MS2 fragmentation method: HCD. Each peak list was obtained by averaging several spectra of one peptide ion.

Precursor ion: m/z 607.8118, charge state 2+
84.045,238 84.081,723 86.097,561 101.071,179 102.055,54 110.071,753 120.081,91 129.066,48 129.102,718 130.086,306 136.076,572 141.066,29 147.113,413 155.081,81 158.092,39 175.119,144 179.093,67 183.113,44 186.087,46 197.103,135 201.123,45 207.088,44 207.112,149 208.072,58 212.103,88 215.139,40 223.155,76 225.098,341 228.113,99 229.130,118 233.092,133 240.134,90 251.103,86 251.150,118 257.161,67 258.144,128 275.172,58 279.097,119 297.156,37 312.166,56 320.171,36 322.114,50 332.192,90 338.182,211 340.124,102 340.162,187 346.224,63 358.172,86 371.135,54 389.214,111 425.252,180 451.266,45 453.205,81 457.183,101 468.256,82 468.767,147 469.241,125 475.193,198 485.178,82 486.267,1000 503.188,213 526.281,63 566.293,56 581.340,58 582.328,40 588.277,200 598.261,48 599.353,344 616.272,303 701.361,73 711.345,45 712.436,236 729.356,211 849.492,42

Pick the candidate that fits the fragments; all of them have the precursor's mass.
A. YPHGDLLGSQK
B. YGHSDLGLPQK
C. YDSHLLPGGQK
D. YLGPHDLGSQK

C, that is, YDSHLLPGGQK. b and y ions matched to peaks: 3 for A, 3 for B, 15 for C and 3 for D.

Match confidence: 0.99
Fragment ions: 84.045: imm Q-NH3, 84.081: imm K-NH3, 86.097: imm L/I, 101.071: imm Q, 110.071: imm H, 129.102: y1-H2O, 130.086: y1-NH3, 136.076: imm Y, 147.113: y1, 155.081: internal PG, 158.092: internal GQ-CO, 186.087: internal GQ, 197.103: internal SH-CO, 207.088: internal SH-H2O, 212.103: internal PGG, 223.155: internal HL-CO, 225.098: internal SH, 251.103: a2, 251.150: internal HL, 257.161: y2-H2O, 258.144: y2-NH3, 275.172: y2, 279.097: b2, 320.171: internal SHL-H2O, 322.114: internal DSH-H2O, 332.192: y3, 338.182: internal SHL, 340.124: internal DSH, 340.162: internal PGGQ, 389.214: y4, 425.252: y8^2, 451.266: internal SHLL, 453.205: internal DSHL, 468.767: y9^2, 469.241: y5-NH3, 475.193: a4, 485.178: b4-H2O, 486.267: y5, 503.188: b4, 526.281: y10^2, 582.328: y6-NH3, 588.277: a5, 598.261: b5-H2O, 599.353: y6, 616.272: b5, 701.361: a6, 711.345: b6-H2O, 712.436: y7, 729.356: b6, 849.492: y8